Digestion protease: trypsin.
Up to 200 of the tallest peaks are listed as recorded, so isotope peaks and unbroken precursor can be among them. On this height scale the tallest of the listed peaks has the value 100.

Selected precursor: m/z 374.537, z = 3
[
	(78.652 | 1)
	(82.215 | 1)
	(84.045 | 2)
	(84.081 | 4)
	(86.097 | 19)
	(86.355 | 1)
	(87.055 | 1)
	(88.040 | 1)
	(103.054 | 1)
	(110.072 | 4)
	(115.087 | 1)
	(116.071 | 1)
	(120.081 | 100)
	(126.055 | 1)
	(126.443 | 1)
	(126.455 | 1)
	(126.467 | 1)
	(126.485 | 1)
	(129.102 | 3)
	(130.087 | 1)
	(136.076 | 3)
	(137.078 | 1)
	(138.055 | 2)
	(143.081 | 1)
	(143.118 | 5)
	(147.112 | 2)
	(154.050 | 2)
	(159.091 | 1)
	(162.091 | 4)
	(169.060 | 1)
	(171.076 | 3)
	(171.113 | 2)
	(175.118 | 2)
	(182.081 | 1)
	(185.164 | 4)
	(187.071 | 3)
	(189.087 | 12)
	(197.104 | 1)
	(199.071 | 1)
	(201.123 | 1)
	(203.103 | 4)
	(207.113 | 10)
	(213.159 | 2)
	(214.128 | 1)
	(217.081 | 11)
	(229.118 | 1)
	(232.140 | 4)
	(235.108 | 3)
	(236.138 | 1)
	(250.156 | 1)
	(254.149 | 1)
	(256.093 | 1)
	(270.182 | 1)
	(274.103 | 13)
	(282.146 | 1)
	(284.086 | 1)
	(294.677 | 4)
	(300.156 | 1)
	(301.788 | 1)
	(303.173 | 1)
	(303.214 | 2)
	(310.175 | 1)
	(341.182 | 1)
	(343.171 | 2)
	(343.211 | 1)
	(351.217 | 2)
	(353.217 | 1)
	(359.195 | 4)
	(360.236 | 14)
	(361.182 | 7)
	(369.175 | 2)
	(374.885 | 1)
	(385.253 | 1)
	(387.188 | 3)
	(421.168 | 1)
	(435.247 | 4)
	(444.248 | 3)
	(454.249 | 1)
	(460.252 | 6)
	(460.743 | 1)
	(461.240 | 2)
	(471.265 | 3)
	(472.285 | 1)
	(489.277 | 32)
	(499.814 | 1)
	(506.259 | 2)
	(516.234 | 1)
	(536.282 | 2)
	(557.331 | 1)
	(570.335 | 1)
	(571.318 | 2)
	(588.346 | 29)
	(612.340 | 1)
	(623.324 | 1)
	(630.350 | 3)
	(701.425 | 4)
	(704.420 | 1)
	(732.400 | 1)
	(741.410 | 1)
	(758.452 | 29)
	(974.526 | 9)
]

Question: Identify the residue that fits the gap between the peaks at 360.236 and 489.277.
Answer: Observed difference: 129.041. Matching residue: glutamate (E). Residue mass: 129.043.

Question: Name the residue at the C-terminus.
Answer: It is lysine (K).

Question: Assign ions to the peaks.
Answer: 147.112 = y1 | 303.214 = y2 | 360.236 = y3 | 489.277 = y4 | 588.346 = y5 | 294.677 = y5++ | 701.425 = y6 | 351.217 = y6++ | 758.452 = y7 | 444.248 = y8++ | 974.526 = y9 | 235.108 = b2 | 421.168 = b4 | 129.102 = y1-H2O | 130.087 = y1-NH3 | 343.211 = y3-NH3 | 471.265 = y4-H2O | 236.138 = y4-H2O++ | 570.335 = y5-H2O | 571.318 = y5-NH3 | 435.247 = y8-H2O++ | 207.113 = a2 | 143.118 = GL-CO internal | 169.060 = EG-H2O internal | 171.113 = GL internal | 185.164 = LV-CO internal | 187.071 = EG internal | 189.087 = SE-CO internal | 199.071 = SE-H2O internal | 201.123 = VE-CO internal | 213.159 = LV internal | 214.128 = GR internal | 217.081 = SE internal | 229.118 = VE internal | 256.093 = SEG-H2O internal | 270.182 = GLV internal | 274.103 = SEG internal | 282.146 = EGL-H2O internal | 300.156 = EGL internal | 343.171 = EGR internal | 387.188 = SEGL internal | 84.045 = imm(E-H2O) | 84.081 = imm(K-NH3) | 86.097 = imm(L/I) | 120.081 = imm(F)

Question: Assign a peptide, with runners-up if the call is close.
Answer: FSEGLVEGRK
Probability correct: 99%

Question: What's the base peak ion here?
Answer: Peak m/z 120.081 -> imm(F): the immonium ion of phenylalanine.